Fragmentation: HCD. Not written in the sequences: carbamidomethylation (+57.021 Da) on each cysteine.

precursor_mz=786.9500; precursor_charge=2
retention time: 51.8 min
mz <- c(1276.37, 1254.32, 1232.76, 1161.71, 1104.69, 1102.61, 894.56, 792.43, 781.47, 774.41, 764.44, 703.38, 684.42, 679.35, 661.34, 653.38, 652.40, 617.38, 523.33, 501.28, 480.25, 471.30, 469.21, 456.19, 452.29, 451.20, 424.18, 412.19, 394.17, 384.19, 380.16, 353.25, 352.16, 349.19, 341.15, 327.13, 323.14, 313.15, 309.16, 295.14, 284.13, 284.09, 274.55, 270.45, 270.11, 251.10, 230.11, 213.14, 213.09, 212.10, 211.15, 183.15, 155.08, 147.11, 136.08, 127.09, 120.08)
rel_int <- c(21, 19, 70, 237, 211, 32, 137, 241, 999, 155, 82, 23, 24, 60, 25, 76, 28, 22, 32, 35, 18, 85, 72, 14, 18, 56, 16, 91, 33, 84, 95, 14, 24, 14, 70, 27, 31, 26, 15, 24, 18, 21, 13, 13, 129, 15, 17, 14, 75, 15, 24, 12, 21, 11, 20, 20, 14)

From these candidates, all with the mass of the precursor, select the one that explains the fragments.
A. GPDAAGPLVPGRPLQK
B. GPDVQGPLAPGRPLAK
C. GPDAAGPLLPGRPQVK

Option C: GPDAAGPLLPGRPQVK. The matched b and y ions number 12 for A, 4 for B and 17 for C.

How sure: secure, 99%
Peak identities: 147.11 y1; 471.30 y4; 684.42 y6; 781.47 y7; 894.56 y8; 1104.69 y10; 1161.71 y11; 1232.76 y12; 652.40 y13^2+; 155.08 b2; 270.11 b3; 341.15 b4; 412.19 b5; 469.21 b6; 679.35 b8; 792.43 b9; 1102.61 b12; 764.44 y7-NH3; 323.14 b4-H2O; 394.17 b5-H2O; 451.20 b6-H2O; 661.34 b8-H2O; 774.41 b9-H2O; 127.09 a2; 313.15 a4; 384.19 a5; 183.15 int(PL-CO); 211.15 int(PL); 213.09 int(PD); 284.13 int(PDA)